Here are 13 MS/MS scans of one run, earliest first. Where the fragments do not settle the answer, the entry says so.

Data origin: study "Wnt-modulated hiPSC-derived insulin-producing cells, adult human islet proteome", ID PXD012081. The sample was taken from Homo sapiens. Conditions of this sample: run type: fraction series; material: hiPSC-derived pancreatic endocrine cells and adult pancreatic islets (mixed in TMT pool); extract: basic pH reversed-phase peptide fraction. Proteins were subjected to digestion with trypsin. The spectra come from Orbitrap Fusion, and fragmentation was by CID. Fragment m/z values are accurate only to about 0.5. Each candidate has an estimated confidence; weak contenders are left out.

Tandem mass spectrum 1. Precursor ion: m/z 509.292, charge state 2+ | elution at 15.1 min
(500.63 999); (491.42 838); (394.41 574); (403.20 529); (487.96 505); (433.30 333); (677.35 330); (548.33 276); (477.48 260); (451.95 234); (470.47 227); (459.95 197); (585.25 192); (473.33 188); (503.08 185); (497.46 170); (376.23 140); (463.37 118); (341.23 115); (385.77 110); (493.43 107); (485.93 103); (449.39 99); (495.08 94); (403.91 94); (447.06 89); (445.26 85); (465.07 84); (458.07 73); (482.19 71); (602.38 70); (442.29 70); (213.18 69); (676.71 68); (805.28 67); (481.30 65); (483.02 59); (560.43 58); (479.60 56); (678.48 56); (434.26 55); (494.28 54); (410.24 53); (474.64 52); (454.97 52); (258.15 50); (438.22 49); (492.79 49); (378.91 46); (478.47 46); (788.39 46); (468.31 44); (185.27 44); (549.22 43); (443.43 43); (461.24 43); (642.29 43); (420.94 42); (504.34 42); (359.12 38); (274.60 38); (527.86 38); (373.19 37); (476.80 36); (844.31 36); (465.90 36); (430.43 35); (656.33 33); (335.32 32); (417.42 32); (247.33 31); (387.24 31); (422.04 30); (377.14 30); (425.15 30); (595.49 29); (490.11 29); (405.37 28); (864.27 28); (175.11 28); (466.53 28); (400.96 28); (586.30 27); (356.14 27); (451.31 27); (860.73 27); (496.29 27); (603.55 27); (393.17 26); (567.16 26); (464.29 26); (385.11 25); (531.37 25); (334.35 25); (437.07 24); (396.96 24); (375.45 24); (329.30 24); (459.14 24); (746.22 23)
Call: no reliable match

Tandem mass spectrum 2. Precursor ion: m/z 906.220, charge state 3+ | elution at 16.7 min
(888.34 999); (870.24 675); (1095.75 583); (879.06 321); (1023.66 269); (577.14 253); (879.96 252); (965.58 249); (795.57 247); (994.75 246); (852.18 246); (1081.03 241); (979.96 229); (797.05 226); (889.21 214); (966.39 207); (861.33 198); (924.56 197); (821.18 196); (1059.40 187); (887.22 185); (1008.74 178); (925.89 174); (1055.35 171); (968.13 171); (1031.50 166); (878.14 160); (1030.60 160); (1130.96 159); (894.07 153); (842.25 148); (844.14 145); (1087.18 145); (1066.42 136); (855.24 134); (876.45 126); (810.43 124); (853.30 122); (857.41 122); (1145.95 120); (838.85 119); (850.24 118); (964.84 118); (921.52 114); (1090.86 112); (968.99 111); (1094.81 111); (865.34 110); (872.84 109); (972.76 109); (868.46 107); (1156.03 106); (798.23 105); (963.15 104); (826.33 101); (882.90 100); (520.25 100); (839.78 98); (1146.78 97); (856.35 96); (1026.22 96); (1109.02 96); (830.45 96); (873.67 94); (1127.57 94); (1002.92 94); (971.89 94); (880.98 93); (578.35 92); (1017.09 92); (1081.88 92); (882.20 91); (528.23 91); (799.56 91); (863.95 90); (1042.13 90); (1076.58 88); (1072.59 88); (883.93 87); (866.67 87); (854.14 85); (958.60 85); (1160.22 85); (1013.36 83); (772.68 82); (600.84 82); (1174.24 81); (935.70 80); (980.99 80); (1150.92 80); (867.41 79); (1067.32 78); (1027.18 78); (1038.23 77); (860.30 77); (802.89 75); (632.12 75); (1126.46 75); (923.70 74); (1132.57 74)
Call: unassigned

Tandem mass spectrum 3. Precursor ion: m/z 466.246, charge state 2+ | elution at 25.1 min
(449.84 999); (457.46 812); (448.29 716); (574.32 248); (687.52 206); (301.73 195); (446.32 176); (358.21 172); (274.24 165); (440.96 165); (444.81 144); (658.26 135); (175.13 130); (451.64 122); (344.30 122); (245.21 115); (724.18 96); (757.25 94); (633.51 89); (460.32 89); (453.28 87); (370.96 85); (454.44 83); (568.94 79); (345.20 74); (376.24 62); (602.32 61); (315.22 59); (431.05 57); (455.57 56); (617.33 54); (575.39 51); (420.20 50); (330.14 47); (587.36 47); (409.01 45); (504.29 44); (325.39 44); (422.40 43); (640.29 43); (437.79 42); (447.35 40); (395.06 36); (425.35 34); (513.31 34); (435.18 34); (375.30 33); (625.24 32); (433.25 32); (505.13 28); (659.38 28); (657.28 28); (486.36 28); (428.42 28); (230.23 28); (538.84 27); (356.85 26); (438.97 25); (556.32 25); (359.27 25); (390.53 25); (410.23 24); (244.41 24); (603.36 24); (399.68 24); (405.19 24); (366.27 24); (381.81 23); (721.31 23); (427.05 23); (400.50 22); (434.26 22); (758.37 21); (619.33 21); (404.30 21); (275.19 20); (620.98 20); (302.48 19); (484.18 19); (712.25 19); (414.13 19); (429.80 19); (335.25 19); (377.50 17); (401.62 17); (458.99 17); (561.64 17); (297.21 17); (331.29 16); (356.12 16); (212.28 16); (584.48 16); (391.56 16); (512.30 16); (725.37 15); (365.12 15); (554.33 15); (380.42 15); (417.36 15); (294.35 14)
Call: none found

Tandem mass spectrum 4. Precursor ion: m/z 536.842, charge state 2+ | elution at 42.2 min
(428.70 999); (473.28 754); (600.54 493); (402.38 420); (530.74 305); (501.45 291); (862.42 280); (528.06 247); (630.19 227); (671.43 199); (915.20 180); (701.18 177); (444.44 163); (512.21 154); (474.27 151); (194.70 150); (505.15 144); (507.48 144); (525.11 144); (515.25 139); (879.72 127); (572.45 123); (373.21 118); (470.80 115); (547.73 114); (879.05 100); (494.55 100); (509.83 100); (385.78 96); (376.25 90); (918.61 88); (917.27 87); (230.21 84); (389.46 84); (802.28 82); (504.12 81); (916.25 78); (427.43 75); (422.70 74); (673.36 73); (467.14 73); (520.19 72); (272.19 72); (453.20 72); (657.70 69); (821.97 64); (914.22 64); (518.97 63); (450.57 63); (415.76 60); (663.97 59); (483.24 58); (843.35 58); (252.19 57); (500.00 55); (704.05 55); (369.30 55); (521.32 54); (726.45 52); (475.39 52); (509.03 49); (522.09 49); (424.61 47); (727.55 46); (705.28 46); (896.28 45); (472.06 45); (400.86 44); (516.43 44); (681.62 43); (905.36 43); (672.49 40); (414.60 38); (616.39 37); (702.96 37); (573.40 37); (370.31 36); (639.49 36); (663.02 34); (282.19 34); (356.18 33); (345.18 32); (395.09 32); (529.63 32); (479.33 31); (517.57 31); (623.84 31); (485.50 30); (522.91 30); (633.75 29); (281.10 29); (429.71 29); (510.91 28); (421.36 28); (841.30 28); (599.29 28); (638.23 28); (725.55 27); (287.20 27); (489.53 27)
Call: unidentified

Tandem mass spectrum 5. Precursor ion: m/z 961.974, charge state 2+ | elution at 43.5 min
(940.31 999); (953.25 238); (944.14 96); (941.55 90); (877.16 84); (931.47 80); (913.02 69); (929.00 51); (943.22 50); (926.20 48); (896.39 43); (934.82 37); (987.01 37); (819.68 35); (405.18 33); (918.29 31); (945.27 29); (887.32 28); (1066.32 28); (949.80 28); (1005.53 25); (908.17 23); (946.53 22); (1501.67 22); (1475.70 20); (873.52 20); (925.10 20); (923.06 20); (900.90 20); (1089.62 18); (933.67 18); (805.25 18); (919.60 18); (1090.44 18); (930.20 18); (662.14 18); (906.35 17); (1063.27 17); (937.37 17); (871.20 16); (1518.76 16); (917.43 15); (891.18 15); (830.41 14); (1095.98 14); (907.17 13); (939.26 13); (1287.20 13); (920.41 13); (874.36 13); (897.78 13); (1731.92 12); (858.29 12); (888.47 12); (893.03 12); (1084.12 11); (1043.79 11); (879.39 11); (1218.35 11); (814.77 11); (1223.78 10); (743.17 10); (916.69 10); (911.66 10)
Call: none found

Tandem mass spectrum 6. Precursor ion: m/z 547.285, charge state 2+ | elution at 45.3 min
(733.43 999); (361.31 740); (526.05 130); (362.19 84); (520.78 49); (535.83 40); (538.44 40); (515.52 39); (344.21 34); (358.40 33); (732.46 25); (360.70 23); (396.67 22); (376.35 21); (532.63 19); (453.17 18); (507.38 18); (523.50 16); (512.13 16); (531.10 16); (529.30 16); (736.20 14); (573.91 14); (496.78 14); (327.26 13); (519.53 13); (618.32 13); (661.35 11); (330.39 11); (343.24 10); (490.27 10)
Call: none found

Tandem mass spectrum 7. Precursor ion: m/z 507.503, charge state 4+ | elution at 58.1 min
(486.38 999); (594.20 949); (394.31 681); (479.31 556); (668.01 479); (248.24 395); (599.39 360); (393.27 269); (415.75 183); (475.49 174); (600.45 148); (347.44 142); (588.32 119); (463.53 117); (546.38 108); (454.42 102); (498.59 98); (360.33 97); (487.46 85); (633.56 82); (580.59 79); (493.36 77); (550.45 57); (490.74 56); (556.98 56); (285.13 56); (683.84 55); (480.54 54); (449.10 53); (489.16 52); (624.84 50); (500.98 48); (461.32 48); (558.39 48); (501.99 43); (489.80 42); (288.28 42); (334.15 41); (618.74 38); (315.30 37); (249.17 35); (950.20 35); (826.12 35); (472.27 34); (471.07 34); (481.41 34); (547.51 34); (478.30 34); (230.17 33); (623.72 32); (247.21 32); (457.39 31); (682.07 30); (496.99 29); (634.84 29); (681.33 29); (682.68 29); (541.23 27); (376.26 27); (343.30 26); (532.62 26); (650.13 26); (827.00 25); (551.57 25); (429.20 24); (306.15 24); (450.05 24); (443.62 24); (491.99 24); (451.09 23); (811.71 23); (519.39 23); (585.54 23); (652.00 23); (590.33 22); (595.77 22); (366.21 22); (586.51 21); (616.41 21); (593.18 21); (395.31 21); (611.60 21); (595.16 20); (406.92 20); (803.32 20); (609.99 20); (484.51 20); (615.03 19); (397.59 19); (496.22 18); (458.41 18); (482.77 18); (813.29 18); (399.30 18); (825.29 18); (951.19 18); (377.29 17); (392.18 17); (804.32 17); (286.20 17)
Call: no confident match

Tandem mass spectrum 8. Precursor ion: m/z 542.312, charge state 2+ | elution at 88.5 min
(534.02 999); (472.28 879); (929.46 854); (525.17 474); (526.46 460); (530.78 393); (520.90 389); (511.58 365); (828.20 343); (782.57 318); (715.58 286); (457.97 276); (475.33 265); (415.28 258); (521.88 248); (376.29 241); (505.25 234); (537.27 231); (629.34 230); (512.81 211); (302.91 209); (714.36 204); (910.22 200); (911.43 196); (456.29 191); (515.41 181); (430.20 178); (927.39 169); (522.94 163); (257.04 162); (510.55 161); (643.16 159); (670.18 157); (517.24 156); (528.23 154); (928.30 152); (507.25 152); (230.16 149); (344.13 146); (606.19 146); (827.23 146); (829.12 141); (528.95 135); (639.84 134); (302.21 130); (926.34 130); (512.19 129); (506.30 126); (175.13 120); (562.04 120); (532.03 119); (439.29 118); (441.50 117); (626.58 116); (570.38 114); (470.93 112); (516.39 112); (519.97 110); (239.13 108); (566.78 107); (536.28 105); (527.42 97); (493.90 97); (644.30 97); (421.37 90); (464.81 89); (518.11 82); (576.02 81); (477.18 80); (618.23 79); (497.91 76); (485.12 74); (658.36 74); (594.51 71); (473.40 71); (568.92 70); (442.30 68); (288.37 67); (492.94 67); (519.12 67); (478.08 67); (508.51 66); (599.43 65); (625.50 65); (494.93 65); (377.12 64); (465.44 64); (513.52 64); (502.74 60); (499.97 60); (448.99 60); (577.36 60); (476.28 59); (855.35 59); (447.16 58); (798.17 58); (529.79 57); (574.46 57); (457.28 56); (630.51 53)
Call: none found

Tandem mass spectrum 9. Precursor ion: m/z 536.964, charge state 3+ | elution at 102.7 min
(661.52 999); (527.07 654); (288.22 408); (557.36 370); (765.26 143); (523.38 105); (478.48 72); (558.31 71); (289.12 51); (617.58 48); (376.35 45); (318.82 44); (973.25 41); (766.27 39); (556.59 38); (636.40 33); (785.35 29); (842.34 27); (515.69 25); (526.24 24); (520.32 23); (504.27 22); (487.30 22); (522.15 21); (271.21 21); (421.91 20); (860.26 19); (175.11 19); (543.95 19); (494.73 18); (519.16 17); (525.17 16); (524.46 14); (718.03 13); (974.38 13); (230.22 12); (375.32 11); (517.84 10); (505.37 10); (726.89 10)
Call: no reliable match

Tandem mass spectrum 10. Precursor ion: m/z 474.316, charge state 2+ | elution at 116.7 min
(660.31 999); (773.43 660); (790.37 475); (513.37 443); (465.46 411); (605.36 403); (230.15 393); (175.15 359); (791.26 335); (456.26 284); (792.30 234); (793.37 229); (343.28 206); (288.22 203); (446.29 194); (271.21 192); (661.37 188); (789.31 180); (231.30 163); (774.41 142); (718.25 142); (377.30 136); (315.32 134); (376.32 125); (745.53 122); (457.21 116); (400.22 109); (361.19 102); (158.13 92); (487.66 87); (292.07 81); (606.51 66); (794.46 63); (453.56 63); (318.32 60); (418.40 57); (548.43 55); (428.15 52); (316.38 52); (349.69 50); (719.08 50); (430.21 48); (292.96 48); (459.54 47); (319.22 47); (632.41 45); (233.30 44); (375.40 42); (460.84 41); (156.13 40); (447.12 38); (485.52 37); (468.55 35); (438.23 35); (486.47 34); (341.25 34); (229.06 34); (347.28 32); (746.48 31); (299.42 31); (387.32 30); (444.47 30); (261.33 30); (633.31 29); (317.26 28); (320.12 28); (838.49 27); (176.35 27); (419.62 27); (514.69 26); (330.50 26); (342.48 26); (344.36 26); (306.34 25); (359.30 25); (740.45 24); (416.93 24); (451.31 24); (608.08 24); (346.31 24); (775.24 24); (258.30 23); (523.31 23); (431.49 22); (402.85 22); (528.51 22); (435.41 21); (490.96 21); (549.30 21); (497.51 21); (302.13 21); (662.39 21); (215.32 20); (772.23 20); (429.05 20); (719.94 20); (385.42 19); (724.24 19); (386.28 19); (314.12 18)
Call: no confident match

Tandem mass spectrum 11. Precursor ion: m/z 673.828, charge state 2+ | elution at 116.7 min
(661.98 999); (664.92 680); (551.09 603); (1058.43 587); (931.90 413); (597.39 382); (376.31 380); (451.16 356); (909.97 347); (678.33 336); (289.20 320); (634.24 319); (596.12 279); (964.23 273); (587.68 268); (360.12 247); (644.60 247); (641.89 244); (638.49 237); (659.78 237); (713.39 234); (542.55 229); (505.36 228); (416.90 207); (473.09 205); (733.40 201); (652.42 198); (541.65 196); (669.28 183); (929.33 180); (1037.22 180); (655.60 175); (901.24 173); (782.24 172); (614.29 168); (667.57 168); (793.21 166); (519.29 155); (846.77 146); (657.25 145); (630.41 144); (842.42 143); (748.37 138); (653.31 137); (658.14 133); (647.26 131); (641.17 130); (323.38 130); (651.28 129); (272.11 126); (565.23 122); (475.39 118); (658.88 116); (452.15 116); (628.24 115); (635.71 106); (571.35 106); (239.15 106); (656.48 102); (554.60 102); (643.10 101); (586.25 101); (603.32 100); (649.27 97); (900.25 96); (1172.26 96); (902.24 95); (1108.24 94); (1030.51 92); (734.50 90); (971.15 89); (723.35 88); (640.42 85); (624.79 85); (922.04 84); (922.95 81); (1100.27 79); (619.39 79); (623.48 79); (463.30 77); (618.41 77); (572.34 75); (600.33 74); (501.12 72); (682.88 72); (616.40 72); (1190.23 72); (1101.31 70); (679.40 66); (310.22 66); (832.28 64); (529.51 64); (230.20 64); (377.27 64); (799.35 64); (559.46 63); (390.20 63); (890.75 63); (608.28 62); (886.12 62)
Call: [Acetyl]-M[Oxidation]IDSEAHEK[TMT6plex]
Match confidence: low
Matched peaks: y1 = 376.31 | y1+i = 377.27 | a3 = 390.20 | y2 = 505.36 | b5 = 634.24 | precursor-18(2+) = 664.92 | y4 = 713.39 | y5 or b7 = 842.42

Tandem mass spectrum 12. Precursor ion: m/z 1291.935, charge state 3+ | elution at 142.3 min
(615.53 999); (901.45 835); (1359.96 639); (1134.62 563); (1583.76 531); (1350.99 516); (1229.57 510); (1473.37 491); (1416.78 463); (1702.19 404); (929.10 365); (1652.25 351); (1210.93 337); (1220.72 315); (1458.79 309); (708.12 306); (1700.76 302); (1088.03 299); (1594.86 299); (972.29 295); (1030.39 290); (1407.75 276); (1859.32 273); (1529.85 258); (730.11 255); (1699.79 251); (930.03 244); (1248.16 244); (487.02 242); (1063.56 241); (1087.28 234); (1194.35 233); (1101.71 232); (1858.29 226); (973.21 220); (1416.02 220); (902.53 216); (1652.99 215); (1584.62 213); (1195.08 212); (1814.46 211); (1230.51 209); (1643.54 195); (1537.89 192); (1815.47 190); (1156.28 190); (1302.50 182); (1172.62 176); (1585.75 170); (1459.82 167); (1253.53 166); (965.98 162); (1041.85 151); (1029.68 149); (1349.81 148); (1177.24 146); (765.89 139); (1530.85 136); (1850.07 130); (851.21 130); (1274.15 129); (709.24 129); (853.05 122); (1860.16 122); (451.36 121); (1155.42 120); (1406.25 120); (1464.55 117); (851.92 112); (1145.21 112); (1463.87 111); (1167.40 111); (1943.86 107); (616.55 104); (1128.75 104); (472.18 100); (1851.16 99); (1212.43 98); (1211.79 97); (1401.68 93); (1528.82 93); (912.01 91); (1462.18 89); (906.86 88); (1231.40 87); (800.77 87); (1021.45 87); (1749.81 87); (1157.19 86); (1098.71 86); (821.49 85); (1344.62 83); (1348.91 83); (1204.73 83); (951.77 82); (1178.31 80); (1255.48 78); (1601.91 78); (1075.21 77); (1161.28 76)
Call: unassigned

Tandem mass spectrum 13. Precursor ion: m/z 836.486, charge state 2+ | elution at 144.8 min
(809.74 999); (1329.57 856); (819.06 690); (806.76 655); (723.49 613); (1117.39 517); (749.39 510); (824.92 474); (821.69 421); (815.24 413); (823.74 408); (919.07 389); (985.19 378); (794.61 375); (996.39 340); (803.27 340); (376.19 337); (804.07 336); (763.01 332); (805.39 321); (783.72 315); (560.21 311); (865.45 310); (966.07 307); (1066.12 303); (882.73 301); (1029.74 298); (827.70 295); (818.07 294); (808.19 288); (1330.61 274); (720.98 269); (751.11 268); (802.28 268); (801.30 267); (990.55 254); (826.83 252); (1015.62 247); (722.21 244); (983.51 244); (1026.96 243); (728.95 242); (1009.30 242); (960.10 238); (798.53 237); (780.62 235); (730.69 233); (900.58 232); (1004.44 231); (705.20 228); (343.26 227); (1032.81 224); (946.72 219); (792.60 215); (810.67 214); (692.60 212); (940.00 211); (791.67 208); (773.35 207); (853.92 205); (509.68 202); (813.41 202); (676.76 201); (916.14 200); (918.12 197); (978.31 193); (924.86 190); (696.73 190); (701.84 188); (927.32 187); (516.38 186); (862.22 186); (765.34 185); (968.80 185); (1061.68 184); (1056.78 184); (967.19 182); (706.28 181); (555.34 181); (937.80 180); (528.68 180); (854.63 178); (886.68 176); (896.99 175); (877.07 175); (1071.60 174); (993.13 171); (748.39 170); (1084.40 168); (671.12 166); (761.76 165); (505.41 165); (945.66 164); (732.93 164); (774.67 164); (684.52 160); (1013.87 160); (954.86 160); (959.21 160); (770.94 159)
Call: unknown